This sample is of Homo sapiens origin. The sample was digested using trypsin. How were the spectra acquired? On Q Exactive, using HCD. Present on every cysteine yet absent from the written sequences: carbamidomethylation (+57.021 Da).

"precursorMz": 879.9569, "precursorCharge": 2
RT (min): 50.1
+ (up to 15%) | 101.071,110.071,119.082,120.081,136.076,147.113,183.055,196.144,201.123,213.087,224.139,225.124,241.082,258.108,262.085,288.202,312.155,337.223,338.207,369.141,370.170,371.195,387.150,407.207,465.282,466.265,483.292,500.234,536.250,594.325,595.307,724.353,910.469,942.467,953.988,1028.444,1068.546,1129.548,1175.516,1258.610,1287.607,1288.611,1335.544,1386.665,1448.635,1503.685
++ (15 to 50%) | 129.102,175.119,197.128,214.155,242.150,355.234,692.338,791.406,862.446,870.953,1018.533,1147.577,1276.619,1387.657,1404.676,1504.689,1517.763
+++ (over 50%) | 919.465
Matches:
  QLLQEEVGAVGVETMR: secure, 99%
Theoretical neutral mass: 1757.8982 Da; Precursor mass error: +0.6 ppm; Share of listed intensity explained: 75%; Protein match: Probable D-lactate dehydrogenase, mitochondrial (LDHD, Q86WU2); Protein positions: 474-489; Measured neutral mass: 1757.899 Da; Order not fixed by the main ion series: Q1-L2, G11-V12, T14-M15
Assigned peaks: y1 at 175.119 | y3 at 407.207 | y4 at 536.250 | y6 at 692.338 | y7 at 791.406 | y8 at 862.446 | y9 at 919.465 | y10 at 1018.533 | y11 at 1147.577 | y12 at 1276.619 | y13 at 1404.676 | y14 at 1517.763 | b2 at 242.150 | b3 at 355.234 | b4 at 483.292 | y12-H2O at 1258.610 | y13-H2O at 1386.665 | y13-NH3 at 1387.657 | b2-H2O at 224.139 | b2-NH3 at 225.124 | b3-H2O at 337.223 | b3-NH3 at 338.207 | b4-H2O at 465.282 | b4-NH3 at 466.265 | b5-H2O at 594.325 | b5-NH3 at 595.307 | b6-NH3 at 724.353 | a1 at 101.071 | a2 at 214.155 | precursor-H2O 2+ at 870.953 | int QE at 258.108 | int QEE-H2O at 369.141 | int LQE at 371.195 | int QEE at 387.150 | int LQEE at 500.234